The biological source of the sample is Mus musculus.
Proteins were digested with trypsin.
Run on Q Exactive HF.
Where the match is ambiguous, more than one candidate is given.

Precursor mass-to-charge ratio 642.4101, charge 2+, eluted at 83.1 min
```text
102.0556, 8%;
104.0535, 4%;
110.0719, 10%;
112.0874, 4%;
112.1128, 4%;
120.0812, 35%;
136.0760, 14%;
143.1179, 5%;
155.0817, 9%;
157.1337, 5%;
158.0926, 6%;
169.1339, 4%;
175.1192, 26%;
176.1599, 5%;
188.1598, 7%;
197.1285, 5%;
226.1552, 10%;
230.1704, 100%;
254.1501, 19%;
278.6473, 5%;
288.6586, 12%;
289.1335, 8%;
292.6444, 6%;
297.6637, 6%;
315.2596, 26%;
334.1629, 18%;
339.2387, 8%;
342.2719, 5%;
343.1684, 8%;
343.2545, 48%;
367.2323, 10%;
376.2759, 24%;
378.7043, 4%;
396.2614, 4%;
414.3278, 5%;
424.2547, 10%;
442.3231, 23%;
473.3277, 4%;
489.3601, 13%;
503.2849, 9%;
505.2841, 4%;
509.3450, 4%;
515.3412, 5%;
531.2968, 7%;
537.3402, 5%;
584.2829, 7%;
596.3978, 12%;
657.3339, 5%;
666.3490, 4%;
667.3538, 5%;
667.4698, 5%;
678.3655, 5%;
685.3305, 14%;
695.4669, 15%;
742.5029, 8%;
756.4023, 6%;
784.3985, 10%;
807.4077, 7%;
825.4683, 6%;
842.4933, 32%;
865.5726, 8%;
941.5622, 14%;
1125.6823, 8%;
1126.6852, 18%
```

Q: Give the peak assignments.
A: 175.1192 y1, 842.4933 y8, 941.5622 y9, 343.2545 b1, 442.3231 b2, 596.3978 b4, 695.4669 b5, 865.5726 b7, 158.0926 y1-17, 289.1335 y2-17, 825.4683 y8-17, 315.2596 a1, 414.3278 a2, 667.4698 a5, 254.1501 internal-VPG, 367.2323 internal-PGVI, 424.2547 internal-PGVIG, 537.3402 internal-PGVIGL, 104.0535 imm(M), 112.0874 imm(R-17), 230.1704 whole tag

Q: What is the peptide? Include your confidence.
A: (tmt)-IVPGVIGLMR
Confidence in the match: 99%